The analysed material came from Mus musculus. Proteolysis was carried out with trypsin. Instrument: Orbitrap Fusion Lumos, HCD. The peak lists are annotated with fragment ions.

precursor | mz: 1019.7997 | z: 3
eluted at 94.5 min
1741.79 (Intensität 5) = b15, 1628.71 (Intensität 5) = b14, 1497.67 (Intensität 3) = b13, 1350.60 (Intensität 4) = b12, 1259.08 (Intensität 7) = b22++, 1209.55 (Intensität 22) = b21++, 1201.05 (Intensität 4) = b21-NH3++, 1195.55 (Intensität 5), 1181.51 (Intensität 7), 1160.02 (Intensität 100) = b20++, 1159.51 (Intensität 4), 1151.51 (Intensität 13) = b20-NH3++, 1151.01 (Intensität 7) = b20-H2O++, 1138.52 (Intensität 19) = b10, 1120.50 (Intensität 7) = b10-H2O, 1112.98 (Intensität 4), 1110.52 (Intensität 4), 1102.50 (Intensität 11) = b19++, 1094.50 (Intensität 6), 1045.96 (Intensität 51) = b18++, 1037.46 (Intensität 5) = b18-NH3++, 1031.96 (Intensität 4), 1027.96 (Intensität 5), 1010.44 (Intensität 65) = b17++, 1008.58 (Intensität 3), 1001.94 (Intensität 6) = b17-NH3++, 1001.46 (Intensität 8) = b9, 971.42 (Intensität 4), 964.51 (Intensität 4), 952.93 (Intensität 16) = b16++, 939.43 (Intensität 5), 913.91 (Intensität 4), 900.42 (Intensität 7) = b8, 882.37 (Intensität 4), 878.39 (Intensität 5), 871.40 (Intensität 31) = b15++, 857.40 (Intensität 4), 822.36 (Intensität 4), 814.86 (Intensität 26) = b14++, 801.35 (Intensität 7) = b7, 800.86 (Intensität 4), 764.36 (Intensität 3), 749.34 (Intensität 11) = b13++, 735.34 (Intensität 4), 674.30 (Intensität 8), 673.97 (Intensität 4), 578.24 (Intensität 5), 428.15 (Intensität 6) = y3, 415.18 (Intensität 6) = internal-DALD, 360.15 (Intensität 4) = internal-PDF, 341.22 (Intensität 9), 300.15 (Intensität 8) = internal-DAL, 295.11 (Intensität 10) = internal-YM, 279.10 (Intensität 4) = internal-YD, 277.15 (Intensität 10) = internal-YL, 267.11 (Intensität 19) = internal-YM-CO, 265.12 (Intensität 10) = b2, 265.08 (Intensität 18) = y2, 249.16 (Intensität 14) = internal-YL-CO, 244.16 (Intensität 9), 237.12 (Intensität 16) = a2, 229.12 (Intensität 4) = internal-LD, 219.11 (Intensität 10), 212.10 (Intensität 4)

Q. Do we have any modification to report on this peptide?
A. No, none to report.

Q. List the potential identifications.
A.
1) TYLNGDHVTHPDFMLYDALDVVLYMD: 99%

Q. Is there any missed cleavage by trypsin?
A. Count: 0.

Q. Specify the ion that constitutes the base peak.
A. The peak at m/z 1160.02 is b20++: the first 20 residues (TYLNGDHVTHPDFMLYDALD), charge 2+.